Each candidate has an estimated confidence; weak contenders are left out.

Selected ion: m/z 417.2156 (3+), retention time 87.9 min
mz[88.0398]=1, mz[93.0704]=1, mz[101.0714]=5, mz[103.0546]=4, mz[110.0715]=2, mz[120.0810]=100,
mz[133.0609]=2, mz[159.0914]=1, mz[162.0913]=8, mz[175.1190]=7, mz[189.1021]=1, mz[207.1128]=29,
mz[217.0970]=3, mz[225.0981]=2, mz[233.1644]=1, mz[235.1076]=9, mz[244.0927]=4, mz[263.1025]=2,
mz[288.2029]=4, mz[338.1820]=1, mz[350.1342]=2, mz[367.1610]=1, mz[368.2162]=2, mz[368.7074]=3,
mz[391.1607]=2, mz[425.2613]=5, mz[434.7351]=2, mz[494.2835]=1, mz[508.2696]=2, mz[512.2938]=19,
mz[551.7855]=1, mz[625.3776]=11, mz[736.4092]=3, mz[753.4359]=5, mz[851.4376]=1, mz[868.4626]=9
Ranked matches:
#1 FSFDQLSHLR | 0.99
Chemical formula: C57H84N16O16
Mass error: -0.1 ppm
Intensity explained: 92%
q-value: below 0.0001
Protein's organism: Dicentrarchus labrax
Observed mass: 1248.625 Da
Peaks accounted for: immonium D (88.0398); immonium Q (101.0714); immonium H (110.0715); immonium F (120.0810); y1+ (175.1190); a2+ (207.1128); b2-H2O+ (217.0970); internal SH (225.0981); b2+ (235.1076); internal DQ (244.0927); internal FD (263.1025); y2+ (288.2029); internal LSH (338.1820); internal SFD (350.1342); y6-H2O++ (368.2162); y6-NH3++ (368.7074); internal FDQ (391.1607); y3+ (425.2613); y7++ (434.7351); y4-H2O+ (494.2835); y8++ (508.2696); y4+ (512.2938); y9++ (551.7855); y5+ (625.3776); y6-NH3+ (736.4092); y6+ (753.4359); y7-NH3+ (851.4376); y7+ (868.4626)

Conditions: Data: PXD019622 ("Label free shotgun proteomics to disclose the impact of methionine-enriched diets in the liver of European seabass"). Organism of origin: Dicentrarchus labrax. Peptides were generated by digestion with trypsin. Analysis was carried out on Q Exactive.